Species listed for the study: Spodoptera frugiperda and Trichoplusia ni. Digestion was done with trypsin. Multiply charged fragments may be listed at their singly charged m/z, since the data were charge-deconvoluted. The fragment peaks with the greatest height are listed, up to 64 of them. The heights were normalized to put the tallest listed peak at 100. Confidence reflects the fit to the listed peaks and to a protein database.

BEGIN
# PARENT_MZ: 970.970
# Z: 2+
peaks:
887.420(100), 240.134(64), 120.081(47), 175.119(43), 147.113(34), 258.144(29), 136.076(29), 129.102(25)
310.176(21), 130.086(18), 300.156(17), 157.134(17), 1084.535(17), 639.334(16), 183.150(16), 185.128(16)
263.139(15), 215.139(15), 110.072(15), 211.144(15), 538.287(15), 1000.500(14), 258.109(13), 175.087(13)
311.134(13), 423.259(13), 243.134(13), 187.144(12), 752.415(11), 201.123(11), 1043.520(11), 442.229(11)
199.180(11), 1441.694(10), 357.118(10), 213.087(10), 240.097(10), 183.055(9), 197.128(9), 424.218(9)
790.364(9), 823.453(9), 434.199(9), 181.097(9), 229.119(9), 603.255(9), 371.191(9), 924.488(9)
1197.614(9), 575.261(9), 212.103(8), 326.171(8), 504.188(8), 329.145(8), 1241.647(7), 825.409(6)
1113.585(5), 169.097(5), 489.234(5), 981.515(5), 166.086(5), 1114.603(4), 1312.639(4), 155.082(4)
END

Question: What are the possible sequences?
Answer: GSLIEEDLC(+57.02)TALTDIYK - high, 90%

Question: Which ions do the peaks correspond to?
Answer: 129.10 = y1-H2O, 130.09 = y1-NH3, 136.08 = Imm-Y, 147.11 = y1, 240.13 = b3-H2O, 258.14 = b3, 310.18 = y2, 423.26 = y3, 538.29 = y4, 639.33 = y5, 752.42 = y6, 823.45 = y7, 924.49 = y8, 1084.54 = y9, 1197.61 = y10, 1312.64 = y11, 1441.69 = y12

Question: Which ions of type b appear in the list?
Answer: b3.

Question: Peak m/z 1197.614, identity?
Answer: The ion y10 gives the peak at m/z 1197.614; it corresponds to the last 10 residues (LCTALTDIYK), charge 1+.

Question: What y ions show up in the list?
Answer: y1, y2, y3, y4, y5, y6, y7, y8, y9, y10, y11 and y12.

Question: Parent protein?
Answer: SFRICE_002419 (SFRICE_002419, A0A2H1WJF4, Spodoptera frugiperda), residues 46 to 62 (shared; other genes: 1).